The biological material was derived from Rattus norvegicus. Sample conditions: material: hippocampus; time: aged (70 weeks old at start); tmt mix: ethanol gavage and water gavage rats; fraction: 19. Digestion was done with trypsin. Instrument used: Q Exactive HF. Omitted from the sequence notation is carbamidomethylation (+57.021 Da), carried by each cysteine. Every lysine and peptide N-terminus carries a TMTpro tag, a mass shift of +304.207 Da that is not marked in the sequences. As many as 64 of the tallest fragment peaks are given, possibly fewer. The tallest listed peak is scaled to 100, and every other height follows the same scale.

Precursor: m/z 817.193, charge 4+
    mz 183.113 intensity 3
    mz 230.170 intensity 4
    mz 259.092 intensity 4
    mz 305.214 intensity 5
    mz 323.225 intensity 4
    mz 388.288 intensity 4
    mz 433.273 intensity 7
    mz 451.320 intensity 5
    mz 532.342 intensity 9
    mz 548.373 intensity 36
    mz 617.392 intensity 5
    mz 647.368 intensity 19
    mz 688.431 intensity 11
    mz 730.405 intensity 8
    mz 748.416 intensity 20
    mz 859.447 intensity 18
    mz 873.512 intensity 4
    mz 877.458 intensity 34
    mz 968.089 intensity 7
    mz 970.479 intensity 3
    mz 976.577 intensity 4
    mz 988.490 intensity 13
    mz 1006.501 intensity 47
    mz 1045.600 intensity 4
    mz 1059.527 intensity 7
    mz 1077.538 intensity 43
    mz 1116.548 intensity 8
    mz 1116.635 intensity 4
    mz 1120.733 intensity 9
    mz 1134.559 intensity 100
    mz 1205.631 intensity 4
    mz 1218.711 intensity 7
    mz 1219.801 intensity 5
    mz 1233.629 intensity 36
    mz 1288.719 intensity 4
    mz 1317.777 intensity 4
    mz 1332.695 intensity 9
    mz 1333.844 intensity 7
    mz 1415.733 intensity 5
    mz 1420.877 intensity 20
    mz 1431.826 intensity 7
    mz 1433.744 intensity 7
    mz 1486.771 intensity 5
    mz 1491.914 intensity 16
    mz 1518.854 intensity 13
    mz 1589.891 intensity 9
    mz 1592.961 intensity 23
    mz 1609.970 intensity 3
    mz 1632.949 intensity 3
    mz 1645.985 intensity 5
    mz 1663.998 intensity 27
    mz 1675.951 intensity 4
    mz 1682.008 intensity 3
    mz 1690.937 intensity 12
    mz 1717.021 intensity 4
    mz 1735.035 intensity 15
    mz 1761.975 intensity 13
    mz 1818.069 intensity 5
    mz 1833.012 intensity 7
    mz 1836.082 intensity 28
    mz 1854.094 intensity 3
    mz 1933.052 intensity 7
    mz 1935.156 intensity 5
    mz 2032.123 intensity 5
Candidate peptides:
#1 QVDTEEAGVVTAATASNVKAS(ph)PK: 98%
Modifications: phosphorylation on S21; Explained intensity: 89%; Precursor neutral mass: 3264.743 Da
Annotation: {"internal-EE": 259.092, "cleaved tag": 305.214, "b1": 433.273, "y1": 451.320, "b2": 532.342, "y2": 548.373, "y3-H3PO4": 617.392, "b3": 647.368, "y4-H3PO4": 688.431, "y16(3+)": 730.405, "b4": 748.416, "b5-H2O": 859.447, "b5": 877.458, "b6-H2O": 988.490, "b6": 1006.501, "b7-H2O": 1059.527, "b7": 1077.538, "b8-H2O": 1116.548, "y5-H3PO4": 1120.733, "b8": 1134.559, "a9": 1205.631, "y5": 1218.711, "y6-H3PO4": 1219.801, "b9": 1233.629, "y6": 1317.777, "b10": 1332.695, "y7-H3PO4": 1333.844, "b11-H2O": 1415.733, "y8-H3PO4": 1420.877, "y7": 1431.826, "b11": 1433.744, "b12-H2O": 1486.771, "y9-H3PO4": 1491.914, "y8": 1518.854, "y9": 1589.891, "y10-H3PO4": 1592.961, "y11-H3PO4": 1663.998, "y10": 1690.937, "y12-H3PO4": 1735.035, "y11": 1761.975, "y12": 1833.012, "y13-H3PO4": 1836.082, "y14-H3PO4": 1935.156}